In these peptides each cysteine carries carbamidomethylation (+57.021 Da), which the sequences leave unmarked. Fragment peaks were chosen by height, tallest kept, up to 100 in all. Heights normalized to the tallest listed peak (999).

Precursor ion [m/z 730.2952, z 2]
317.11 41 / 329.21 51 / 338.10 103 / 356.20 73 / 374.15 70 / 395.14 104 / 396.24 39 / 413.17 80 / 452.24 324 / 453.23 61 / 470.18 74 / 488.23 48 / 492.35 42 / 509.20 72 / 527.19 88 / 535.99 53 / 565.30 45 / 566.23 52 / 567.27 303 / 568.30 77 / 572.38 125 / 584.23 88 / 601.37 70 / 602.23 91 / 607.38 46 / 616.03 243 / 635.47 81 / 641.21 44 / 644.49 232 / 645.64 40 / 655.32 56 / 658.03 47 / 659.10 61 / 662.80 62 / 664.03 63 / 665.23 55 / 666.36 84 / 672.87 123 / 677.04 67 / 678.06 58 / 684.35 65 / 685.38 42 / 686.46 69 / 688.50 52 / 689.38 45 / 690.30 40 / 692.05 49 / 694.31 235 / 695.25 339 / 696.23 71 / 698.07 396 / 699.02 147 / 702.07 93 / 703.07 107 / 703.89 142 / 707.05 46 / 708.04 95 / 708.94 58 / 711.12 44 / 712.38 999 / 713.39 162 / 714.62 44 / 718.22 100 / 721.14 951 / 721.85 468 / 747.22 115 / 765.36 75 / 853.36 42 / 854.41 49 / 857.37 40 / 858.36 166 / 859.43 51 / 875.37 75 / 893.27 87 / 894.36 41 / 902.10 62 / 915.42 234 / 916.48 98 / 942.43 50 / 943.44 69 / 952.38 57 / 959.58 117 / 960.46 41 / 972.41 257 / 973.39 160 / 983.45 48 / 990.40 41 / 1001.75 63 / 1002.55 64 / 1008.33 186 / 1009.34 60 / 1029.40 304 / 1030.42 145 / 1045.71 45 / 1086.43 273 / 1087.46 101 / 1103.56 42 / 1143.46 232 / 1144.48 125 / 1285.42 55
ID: DGGSGGGGGYQDGGYR
Posterior probability: 99%
PTMs: none | Monoisotopic mass: 1458.5760 Da | Precursor mass error: -0.1 ppm | Intensity explained: 55% | Cleavages seen: 15 of 15 | Measured neutral mass: 1458.576 Da | Peptide ends: one end was not made by the enzyme
Fragment ions: {"y2": 338.10, "y3": 395.14, "y4": 452.24, "y5": 567.27, "y6": 695.25, "y7": 858.36, "y8": 915.42, "y9": 972.41, "y10": 1029.40, "y11": 1086.43, "y12": 1143.46, "y12^2": 572.38, "y13^2": 616.03, "y14^2": 644.49, "y15^2": 672.87, "b4": 317.11, "b5": 374.15, "b7": 488.23, "b9": 602.23, "b10": 765.36, "b11": 893.27, "b12": 1008.33, "b15": 1285.42, "b5-H2O": 356.20, "b6-H2O": 413.17, "b7-H2O": 470.18, "b8-H2O": 527.19, "b9-H2O": 584.23, "b10-H2O": 747.22, "b11-H2O": 875.37, "b12-H2O": 990.40, "prec-H2O^2": 721.14, "y3 13C": 396.24, "y4 13C": 453.23, "y5 13C": 568.30, "y6 13C": 696.23, "y7 13C": 859.43, "b11 13C": 894.36, "y8 13C": 916.48, "y9 13C": 973.39, "b12 13C": 1009.34, "y10 13C": 1030.42, "y11 13C": 1087.46, "y12 13C": 1144.48}

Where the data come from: Conditions of this sample: run type: standard; material: synthetic tryptic peptide pool. Instrument and fragmentation method: Orbitrap Fusion ETD, CID. Fragment m/z values are accurate only to about 0.5. Material: synthetic peptides.